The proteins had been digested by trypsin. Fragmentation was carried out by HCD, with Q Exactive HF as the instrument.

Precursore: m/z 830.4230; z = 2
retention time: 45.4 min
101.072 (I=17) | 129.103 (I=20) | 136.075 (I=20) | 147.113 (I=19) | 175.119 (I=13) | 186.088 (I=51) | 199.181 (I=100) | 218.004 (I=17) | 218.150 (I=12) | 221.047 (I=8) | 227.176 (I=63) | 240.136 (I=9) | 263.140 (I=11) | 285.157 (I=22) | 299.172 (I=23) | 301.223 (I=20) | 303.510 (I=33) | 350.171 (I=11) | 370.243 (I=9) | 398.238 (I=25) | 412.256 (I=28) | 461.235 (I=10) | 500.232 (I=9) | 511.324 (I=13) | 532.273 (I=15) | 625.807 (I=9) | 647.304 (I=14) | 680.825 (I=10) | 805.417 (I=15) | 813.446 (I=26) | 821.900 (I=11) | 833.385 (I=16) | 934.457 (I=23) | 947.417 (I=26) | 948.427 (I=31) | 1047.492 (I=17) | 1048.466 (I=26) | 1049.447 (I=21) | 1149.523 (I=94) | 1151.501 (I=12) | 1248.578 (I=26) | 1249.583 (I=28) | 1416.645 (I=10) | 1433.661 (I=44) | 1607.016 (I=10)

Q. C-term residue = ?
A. That is lysine (K).

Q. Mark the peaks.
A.
* 147.113 = y1 +K
* 218.150 = y2 +A
* 461.235 = y4 +NE
* 532.273 = y5 +A
* 647.304 = y6 +D
* 833.385 = y7 +W
* 947.417 = y8 +N
* 1048.466 = y9 +T
* 1149.523 = y10 +T
* 1248.578 = y11 +V
* 1433.661 = y13 +GQ
* 227.176 = b2 +II
* 412.256 = b4 +GQ
* 511.324 = b5 +V
* 129.103 = y1-H2O
* 1416.645 = y13-NH3
* 199.181 = a2
* 821.900 = prec-NH3²⁺
* 186.088 = int GQ
* 285.157 = int GQV
* 299.172 = int IGQ
* 398.238 = int IGQV
* 101.072 = imm Q
* 948.427 = y8 isotope
* 1249.583 = y11 isotope

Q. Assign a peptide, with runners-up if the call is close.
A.
  IIGQVTTNWDANEAK (99%)

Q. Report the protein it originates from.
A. Sugar ABC transporter substrate-binding protein (chvE, A0ABT6TLF7, Cohnella hashimotonis), residues 216 to 230.

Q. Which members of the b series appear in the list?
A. b2, b4 and b5.

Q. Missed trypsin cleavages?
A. No.

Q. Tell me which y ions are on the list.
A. y1, y2, y4, y5, y6, y7, y8, y9, y10, y11 and y13.